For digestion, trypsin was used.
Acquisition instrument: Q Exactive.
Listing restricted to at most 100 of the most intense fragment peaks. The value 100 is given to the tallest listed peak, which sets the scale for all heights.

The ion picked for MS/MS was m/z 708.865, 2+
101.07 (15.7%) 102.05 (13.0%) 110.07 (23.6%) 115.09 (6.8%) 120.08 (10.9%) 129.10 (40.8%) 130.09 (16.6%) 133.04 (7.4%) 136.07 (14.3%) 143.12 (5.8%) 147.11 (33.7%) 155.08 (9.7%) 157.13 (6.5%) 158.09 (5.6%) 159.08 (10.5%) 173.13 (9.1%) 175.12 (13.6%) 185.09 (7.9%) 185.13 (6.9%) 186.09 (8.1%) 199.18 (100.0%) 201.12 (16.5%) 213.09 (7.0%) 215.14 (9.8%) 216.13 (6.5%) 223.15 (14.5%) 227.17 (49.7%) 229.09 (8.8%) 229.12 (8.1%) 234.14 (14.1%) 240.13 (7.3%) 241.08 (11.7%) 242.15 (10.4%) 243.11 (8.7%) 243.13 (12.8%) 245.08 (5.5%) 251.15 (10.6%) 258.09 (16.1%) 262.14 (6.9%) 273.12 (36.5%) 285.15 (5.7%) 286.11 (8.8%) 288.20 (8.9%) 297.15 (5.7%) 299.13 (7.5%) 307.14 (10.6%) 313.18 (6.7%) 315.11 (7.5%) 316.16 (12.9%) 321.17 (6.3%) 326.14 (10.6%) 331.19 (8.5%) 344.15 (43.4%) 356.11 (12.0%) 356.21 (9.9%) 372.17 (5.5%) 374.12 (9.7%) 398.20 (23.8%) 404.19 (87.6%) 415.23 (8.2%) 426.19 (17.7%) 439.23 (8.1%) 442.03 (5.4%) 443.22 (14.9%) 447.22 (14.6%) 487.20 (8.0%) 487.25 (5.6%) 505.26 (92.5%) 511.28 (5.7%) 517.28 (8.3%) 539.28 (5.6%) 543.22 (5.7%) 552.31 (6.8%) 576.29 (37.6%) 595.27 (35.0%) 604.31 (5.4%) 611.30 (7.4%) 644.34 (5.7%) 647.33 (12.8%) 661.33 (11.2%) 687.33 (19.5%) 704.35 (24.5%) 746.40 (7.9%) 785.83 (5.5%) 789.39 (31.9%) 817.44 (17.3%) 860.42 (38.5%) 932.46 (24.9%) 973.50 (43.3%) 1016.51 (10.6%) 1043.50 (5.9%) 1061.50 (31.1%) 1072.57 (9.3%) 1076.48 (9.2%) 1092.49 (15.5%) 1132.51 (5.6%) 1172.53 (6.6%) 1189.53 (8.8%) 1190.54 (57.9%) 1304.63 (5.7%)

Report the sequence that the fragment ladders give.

Precursor m/z = 708.865, charge = 2+, neutral mass = 1415.715 Da.

y ions in order from the C-terminus, measured from water plus a proton (19.018):
y1 147.11: +128.09 = K
y2 234.14: +87.03 = S
y3 321.17: +87.03 = S
y5 505.26: +184.09 = maybe P + S; order not shown
y6 576.29: +71.03 = A
y7 704.35: +128.06 = Q
y8 817.44: +113.09 = L/I
y9 932.46: +115.02 = D
y10 1061.50: +129.04 = E
y11 1190.54: +129.04 = E
From: last y ion; to: whole peptide (MH+); difference: 226.18 = perhaps L/I + L/I

Starting from a proton (1.007), the b series reads from the N-terminus:
b2 227.17: +226.16 = perhaps L/I + L/I
b3 356.21: +129.04 = E

So far the sequence reads (226.16 Da)EEDLQA(184.09 Da)SSK, with masses in place of the unread parts. L = Leu or Ile.

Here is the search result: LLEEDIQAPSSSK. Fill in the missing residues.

- LL: calculated 226.168, observed 226.16
- PS: calculated 184.085, observed 184.09
Whole peptide: calculated 1415.714 Da, measured 1415.715.

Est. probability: 0.99
Peak assignments: 199.18 (a2), 505.26 (y5), 1190.54 (y11), 227.17 (b2), 129.10 (y1-H2O), 576.29 (y6), 147.11 (y1), 1061.50 (y10), 932.46 (y9), 704.35 (y7), 687.33 (y7-NH3), 817.44 (y8), 130.09 (y1-NH3), 101.07 (imm. Q), 234.14 (y2), 102.05 (imm. E), 356.11 (internal-EED-H2O), 356.21 (b3), 374.12 (internal-EED), 487.20 (internal-LEED), 313.18 (internal-IQA), 1172.53 (y11-H2O), 216.13 (y2-H2O), 321.17 (y3), 1043.50 (y10-H2O), 297.15 (internal-QAP), 487.25 (y5-H2O), 372.17 (internal-LEE)